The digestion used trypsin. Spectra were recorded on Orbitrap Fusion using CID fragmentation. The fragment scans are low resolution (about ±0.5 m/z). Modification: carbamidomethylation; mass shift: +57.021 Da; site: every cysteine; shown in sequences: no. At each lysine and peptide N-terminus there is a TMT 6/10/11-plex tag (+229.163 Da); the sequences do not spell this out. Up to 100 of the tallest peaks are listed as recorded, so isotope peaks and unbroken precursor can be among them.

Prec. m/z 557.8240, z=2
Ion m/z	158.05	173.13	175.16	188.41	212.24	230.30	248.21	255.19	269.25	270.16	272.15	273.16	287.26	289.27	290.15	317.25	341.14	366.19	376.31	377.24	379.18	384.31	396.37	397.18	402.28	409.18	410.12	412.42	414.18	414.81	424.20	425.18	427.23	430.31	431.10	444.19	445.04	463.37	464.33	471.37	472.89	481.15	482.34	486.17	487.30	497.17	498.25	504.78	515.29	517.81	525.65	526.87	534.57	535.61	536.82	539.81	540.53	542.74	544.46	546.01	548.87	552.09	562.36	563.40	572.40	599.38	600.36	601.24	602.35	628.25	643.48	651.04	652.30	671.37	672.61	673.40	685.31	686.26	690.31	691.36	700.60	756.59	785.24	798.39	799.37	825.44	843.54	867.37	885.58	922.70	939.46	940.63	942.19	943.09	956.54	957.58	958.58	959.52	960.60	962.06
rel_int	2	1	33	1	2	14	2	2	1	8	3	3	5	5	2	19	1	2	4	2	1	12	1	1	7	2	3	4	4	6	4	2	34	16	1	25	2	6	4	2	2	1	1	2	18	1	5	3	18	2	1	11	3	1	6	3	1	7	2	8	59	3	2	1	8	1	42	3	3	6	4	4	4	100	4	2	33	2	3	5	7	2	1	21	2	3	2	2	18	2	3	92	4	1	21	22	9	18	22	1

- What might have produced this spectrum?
    SLGIAPGDR, probability 99%

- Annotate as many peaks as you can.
  175.16 = y1, 444.19 = y4, 515.29 = y5, 628.25 = y6, 685.31 = y7, 798.39 = y8, 317.25 = b1, 430.31 = b2, 487.30 = b3, 600.36 = b4, 671.37 = b5, 825.44 = b7, 940.63 = b8, 272.15 = y2-H2O, 273.16 = y2-NH3, 427.23 = y4-NH3, 498.25 = y5-NH3, 412.42 = b2-H2O, 289.27 = a1, 402.28 = a2, 572.40 = a4, 548.87 = p-H2O++, 445.04 = y4 13C, 601.24 = b4 13C, 686.26 = y7 13C, 799.37 = y8 13C